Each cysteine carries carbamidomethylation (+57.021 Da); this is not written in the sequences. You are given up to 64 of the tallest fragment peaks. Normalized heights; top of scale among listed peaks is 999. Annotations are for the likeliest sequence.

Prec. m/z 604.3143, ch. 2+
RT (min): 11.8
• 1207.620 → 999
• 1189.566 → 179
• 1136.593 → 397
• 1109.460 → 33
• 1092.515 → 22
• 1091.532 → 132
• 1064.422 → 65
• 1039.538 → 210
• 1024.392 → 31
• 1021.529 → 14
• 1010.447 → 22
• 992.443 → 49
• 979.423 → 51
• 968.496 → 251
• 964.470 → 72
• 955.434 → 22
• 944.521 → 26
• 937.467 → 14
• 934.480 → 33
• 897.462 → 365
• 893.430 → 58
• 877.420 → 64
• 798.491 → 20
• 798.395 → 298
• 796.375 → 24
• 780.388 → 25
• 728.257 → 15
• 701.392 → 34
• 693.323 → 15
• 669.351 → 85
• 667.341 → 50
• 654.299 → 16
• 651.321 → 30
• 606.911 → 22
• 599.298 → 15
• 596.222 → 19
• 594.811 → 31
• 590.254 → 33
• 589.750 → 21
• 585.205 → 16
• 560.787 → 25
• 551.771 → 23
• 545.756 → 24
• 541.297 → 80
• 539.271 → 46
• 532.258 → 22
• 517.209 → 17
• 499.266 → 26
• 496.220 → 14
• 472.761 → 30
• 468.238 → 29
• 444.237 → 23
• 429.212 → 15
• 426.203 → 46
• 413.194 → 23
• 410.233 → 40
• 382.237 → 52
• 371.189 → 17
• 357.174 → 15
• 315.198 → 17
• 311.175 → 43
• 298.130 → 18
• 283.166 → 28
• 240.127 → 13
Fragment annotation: 311.175 -> b4, 315.198 -> y3, 357.174 -> internal-VEQ, 371.189 -> internal-AAVE, 410.233 -> b5, 444.237 -> y4, 539.271 -> b6, 541.297 -> y5, 667.341 -> b7, 669.351 -> y6, 780.388 -> y7-H2O, 798.395 -> y7, 893.430 -> b9, 897.462 -> y8, 964.470 -> b10, 968.496 -> y9, 1021.529 -> y10-H2O, 1039.538 -> y10, 1136.593 -> y11, 1207.620 -> precursor
Hits:
1. APAAVEQPEAPK	high, 99%
Molecular formula: C53H86N14O18
Calculated mass: 1206.6245 Da
Matched intensity: 68%
Backbone bonds with an ion: 10 of 11
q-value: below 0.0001
From protein: Mucin-7 (PDIGIT_LOCUS8812, A0A9W4UIQ4)
Location: 781-792
Residues the ladder does not order: P11-K12

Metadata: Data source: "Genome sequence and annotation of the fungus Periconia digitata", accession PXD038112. Sample species: Periconia digitata. Digest: trypsin. The instrument used was timsTOF Pro.